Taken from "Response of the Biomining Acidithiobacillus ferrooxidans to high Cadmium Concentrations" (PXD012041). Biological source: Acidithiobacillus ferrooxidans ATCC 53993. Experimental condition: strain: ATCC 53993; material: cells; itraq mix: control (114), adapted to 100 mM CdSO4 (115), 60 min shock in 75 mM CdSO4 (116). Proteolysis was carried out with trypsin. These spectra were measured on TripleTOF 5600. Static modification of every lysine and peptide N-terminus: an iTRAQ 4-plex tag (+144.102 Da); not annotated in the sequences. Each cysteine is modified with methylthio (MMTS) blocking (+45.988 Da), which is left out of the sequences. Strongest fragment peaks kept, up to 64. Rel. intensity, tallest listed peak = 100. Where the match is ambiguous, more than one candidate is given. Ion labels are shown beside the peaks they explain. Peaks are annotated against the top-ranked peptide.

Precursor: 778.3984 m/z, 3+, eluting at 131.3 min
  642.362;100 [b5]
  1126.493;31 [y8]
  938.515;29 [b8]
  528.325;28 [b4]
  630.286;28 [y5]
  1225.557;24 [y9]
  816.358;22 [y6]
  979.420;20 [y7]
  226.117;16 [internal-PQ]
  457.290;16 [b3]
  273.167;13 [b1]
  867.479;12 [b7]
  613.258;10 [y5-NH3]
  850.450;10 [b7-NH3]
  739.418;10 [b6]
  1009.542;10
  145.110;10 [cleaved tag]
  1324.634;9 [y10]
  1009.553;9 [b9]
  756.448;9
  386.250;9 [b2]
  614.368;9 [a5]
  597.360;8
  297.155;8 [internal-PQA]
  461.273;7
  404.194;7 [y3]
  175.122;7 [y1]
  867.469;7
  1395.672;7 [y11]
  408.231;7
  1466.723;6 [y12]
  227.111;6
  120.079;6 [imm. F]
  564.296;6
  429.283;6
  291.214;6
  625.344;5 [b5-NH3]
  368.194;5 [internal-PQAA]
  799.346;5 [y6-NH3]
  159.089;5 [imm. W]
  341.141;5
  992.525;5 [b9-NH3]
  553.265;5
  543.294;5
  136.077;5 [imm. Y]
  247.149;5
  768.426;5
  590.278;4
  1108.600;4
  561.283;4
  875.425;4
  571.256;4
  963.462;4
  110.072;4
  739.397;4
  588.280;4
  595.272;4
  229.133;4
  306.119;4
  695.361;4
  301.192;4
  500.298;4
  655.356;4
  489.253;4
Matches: {"QLAANPQAAVVFYWPENDR": 0.99}
Precursor error: +0.5 ppm
Precursor neutral mass: 2332.173 Da
Stretches of unproven order: P15-E16, N17-D18